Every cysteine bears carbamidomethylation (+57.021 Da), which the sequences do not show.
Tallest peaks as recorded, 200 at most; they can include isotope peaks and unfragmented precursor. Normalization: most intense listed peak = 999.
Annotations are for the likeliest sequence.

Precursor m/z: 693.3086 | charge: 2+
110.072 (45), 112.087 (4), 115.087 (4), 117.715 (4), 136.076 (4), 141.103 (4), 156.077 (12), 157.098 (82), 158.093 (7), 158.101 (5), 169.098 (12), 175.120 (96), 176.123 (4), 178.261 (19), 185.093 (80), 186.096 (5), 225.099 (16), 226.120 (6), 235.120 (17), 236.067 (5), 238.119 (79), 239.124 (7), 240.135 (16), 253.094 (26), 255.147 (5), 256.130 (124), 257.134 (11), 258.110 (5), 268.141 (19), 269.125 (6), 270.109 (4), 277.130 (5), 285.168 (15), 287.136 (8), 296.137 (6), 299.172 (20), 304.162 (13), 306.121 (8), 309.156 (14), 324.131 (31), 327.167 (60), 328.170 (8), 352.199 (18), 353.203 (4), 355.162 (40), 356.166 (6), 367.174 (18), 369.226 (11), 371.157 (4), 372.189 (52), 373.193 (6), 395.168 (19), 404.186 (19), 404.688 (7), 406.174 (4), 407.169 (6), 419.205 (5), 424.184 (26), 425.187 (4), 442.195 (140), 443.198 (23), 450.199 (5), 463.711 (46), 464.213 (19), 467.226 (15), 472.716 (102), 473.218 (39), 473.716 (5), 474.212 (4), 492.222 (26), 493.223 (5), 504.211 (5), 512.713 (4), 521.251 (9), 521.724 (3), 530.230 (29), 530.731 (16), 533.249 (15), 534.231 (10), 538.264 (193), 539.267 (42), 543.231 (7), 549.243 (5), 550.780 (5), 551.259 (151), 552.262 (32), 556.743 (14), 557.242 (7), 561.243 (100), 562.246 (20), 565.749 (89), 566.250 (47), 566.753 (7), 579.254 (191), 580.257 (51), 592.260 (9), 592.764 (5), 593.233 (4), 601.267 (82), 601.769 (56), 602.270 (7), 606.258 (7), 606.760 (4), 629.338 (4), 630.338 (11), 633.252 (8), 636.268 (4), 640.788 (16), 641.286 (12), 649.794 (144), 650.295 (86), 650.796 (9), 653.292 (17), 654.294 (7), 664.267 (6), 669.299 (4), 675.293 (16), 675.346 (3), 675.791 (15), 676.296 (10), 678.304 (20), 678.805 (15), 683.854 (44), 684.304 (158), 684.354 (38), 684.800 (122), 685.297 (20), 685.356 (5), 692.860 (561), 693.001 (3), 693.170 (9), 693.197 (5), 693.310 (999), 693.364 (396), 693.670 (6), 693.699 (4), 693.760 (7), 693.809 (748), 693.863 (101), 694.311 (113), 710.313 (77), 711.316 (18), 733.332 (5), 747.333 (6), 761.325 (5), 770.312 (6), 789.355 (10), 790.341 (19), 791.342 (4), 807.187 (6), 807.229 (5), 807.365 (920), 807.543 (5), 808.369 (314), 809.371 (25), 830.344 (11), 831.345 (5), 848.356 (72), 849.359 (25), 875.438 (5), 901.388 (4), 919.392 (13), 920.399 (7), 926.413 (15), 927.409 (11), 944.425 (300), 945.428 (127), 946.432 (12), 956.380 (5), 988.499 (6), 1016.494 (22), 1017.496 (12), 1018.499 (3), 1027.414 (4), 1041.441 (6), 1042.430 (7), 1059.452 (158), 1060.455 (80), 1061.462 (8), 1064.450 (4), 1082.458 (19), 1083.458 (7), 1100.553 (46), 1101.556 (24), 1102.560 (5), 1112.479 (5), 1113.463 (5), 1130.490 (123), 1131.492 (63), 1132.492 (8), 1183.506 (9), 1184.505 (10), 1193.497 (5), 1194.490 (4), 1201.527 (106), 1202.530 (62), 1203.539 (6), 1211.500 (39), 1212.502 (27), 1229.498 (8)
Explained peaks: 175.120: y1, 304.162: y2, 467.226: y3, 538.264: y4, 653.292: y5, 710.313: y6, 807.365: y7, 404.186: y7^2+, 944.425: y8, 472.716: y8^2+, 1059.452: y9, 530.230: y9^2+, 1130.490: y10, 565.749: y10^2+, 1201.527: y11, 601.267: y11^2+, 649.794: y12^2+, 185.093: b2, 256.130: b3, 327.167: b4, 442.195: b5, 579.254: b6, 733.332: b8, 848.356: b9, 919.392: b10, 1082.458: b11, 1211.500: b12, 606.258: b12^2+, 158.093: y1-NH3, 287.136: y2-NH3, 450.199: y3-NH3, 636.268: y5-NH3, 789.355: y7-H2O, 790.341: y7-NH3, 926.413: y8-H2O, 463.711: y8-H2O^2+, 1041.441: y9-H2O, 1042.430: y9-NH3, 1112.479: y10-H2O, 1113.463: y10-NH3, 556.743: y10-H2O^2+, 1183.506: y11-H2O, 1184.505: y11-NH3, 592.260: y11-H2O^2+, 640.788: y12-H2O^2+, 238.119: b3-H2O, 309.156: b4-H2O, 424.184: b5-H2O, 561.243: b6-H2O, 830.344: b9-H2O, 901.388: b10-H2O, 1064.450: b11-H2O, 1193.497: b12-H2O, 157.098: a2, 299.172: a4, 551.259: a6, 684.304: prec-H2O^2+, 693.310: prec^2+, 141.103: int(PA-CO), 169.098: int(PA), 225.099: int(DH-CO), 235.120: int(HP), 240.135: int(PAA), 253.094: int(DH), 258.110: int(AAD), 270.109: int(PGD), 324.131: int(ADH), 355.162: int(PAAD), 395.168: int(AADH), 407.169: int(DHPG), 492.222: int(PAADH), 504.211: int(PGDAY), 633.252: int(PGDAYE), 110.072: imm H, 112.087: imm R-NH3, 136.076: imm Y, 158.101: a2 iso1, 176.123: y1 iso1, 186.096: b2 iso1, 239.124: b3-H2O iso1, 257.134: b3 iso1, 328.170: b4 iso1, 356.166: int(PAAD) iso1, 404.688: y7^2+ iso1, 425.187: b5-H2O iso1, 443.198: b5 iso1, 464.213: y8-H2O^2+ iso1, 473.218: y8^2+ iso1, 473.716: y8^2+ iso2, 493.223: int(PAADH) iso1, 530.731: y9^2+ iso1, 539.267: y4 iso1, 552.262: a6 iso1, 557.242: y10-H2O^2+ iso1, 562.246: b6-H2O iso1, 566.250: y10^2+ iso1, 566.753: y10^2+ iso2, 580.257: b6 iso1, 592.764: y11-H2O^2+ iso1, 601.769: y11^2+ iso1, 602.270: y11^2+ iso2, 606.760: b12^2+ iso1, 641.286: y12-H2O^2+ iso1, 650.295: y12^2+ iso1, 650.796: y12^2+ iso2, 654.294: y5 iso1, 684.800: prec-H2O^2+ iso1, 685.297: prec-H2O^2+ iso2, 711.316: y6 iso1, 791.342: y7-NH3 iso1, 808.369: y7 iso1, 809.371: y7 iso2, 831.345: b9-H2O iso1, 849.359: b9 iso1, 920.399: b10 iso1, 927.409: y8-H2O iso1, 945.428: y8 iso1, 946.432: y8 iso2, 1060.455: y9 iso1, 1061.462: y9 iso2, 1083.458: b11 iso1, 1131.492: y10 iso1, 1132.492: y10 iso2, 1194.490: b12-H2O iso1, 1202.530: y11 iso1, 1203.539: y11 iso2, 1212.502: b12 iso1
Best hit: SPAADHPGDAYER, confident, 99%
Modifications: none
Formula: C58H84N18O22
Precursor mass error: +1.4 ppm
Cleavages seen: 12 of 12
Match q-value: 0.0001
Organism: Rhizobium etli
Order not fixed by the main ion series: none

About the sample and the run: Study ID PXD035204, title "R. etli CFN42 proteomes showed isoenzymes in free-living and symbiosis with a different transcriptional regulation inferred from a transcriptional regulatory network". The sample originates from Rhizobium etli CFN 42. Conditions of this sample: strain: CFN42; material: free-living cells; setting: free-living culture; time: 6 h growth; medium: minimal medium with ammonium chloride and succinate. The digesting enzyme was trypsin. The measurements used LTQ as the mass spectrometer and HCD for fragmentation.